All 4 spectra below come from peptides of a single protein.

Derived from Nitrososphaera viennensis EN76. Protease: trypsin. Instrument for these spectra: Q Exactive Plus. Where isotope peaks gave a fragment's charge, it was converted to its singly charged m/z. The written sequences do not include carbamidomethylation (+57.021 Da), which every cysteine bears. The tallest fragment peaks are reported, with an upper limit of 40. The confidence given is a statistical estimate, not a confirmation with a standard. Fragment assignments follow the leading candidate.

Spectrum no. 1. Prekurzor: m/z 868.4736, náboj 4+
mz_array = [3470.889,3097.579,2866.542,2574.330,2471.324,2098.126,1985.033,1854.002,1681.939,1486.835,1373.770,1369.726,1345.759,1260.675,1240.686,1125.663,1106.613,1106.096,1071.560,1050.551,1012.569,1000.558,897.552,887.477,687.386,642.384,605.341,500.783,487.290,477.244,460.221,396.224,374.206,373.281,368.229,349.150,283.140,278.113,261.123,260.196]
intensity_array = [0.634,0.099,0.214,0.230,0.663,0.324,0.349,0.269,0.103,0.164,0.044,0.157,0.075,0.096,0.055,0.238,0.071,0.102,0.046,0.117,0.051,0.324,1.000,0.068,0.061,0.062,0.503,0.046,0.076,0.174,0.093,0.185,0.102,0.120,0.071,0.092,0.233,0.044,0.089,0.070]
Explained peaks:
m/z 260.196: y2
m/z 373.281: y3
m/z 642.384: y6
m/z 897.552: y8
m/z 1012.569: y9
m/z 1125.663: y10
m/z 1240.686: y11
m/z 1369.726: y12
m/z 1681.939: y15
m/z 1854.002: y17
m/z 1985.033: y18
m/z 2098.126: y19
m/z 1106.096: y20++
m/z 2471.324: y22
m/z 2866.542: y26
m/z 477.244: b4
m/z 605.341: b5
m/z 887.477: b8
m/z 1000.558: b9
m/z 500.783: b9++
m/z 1260.675: b11
m/z 1373.770: b12
m/z 687.386: b12++
m/z 1486.835: b13
m/z 2574.330: b23
m/z 460.221: b4-NH3
m/z 1345.759: a12
m/z 3470.889: prec
m/z 261.123: int PY
m/z 278.113: int YN
m/z 283.140: int PGQ
m/z 349.150: int YNA
m/z 374.206: int LPY
m/z 396.224: int PGQL
m/z 487.290: int LPYI
Interpretation: KYNAKPGQLPYILMGDKAIEDLDVRPGDIIK
Chance of being right: 99%

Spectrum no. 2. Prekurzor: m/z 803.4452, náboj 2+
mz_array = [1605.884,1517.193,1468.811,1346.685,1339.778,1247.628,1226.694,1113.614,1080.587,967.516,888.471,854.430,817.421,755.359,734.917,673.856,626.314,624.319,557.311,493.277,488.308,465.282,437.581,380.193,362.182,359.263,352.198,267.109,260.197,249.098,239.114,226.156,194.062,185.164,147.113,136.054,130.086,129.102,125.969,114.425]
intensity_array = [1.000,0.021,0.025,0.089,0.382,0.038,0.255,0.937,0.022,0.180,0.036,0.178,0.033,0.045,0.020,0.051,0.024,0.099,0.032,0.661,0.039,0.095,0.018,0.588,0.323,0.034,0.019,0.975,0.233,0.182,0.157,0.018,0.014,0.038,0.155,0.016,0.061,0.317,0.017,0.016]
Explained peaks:
m/z 147.113: y1
m/z 260.197: y2
m/z 359.263: y3
m/z 488.308: y4
m/z 888.471: y8
m/z 1113.614: y10
m/z 557.311: y10++
m/z 1226.694: y11
m/z 1339.778: y12
m/z 734.917: y13++
m/z 267.109: b2
m/z 380.193: b3
m/z 493.277: b4
m/z 1247.628: b11
m/z 624.319: b11++
m/z 1346.685: b12
m/z 673.856: b12++
m/z 129.102: y1-H2O
m/z 130.086: y1-NH3
m/z 249.098: b2-H2O
m/z 362.182: b3-H2O
m/z 239.114: a2
m/z 352.198: a3
m/z 465.282: a4
m/z 1605.884: prec
m/z 226.156: int PK
m/z 626.314: int PKAEAE
Interpretation: HEILPKAEAEEVLK
Chance of being right: 99%

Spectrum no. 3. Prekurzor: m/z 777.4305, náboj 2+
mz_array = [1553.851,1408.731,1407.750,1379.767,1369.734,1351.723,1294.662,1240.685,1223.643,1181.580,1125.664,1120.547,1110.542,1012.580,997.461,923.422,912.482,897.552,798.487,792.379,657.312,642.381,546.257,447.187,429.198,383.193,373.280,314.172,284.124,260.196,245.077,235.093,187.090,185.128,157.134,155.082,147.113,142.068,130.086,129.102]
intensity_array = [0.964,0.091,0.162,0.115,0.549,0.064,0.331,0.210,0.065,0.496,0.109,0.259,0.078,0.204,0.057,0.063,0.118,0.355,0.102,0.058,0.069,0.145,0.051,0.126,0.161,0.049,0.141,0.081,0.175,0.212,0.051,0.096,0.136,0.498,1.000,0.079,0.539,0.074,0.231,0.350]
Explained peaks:
m/z 147.113: y1
m/z 260.196: y2
m/z 373.280: y3
m/z 642.381: y6
m/z 798.487: y7
m/z 897.552: y8
m/z 1012.580: y9
m/z 1125.664: y10
m/z 1240.685: y11
m/z 1369.734: y12
m/z 185.128: b2
m/z 314.172: b3
m/z 429.198: b4
m/z 657.312: b6
m/z 912.482: b8
m/z 1181.580: b11
m/z 1294.662: b12
m/z 1407.750: b13
m/z 129.102: y1-H2O
m/z 130.086: y1-NH3
m/z 1351.723: y12-H2O
m/z 157.134: a2
m/z 1553.851: prec
m/z 155.082: int PG
m/z 245.077: int ED
m/z 383.193: int PGDI
Interpretation: AIEDLDVRPGDIIK
Chance of being right: 99%

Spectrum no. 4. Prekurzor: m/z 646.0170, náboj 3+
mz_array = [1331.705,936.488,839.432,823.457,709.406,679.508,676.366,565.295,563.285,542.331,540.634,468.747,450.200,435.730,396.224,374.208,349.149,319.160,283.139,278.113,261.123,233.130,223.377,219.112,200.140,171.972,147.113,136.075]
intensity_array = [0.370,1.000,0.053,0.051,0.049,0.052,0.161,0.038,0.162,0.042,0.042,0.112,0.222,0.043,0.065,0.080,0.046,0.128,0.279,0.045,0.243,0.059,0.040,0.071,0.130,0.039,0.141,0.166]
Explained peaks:
m/z 147.113: y1
m/z 319.160: y3
m/z 450.200: y4
m/z 563.285: y5
m/z 676.366: y6
m/z 839.432: y7
m/z 936.488: y8
m/z 468.747: y8++
m/z 1331.705: y12
m/z 435.730: b8-NH3++
m/z 200.140: int AK
m/z 233.130: int PY-CO
m/z 261.123: int PY
m/z 278.113: int YN
m/z 283.139: int PGQ
m/z 349.149: int YNA
m/z 374.208: int LPY
m/z 396.224: int PGQL
m/z 136.075: imm Y
Interpretation: KYNAKPGQLPYILMGDK
Chance of being right: 99%

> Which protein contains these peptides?
DNA-directed RNA polymerase subunit Rpo5 (rpoH, A0A060HJY2).

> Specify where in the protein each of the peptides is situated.
HEILPKAEAEEVLK (18-31), KYNAKPGQLPYILMGDK (32-48), KYNAKPGQLPYILMGDKAIEDLDVRPGDIIK (32-62), AIEDLDVRPGDIIK (49-62).

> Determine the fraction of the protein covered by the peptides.
45 of 82 residues, which is 55%.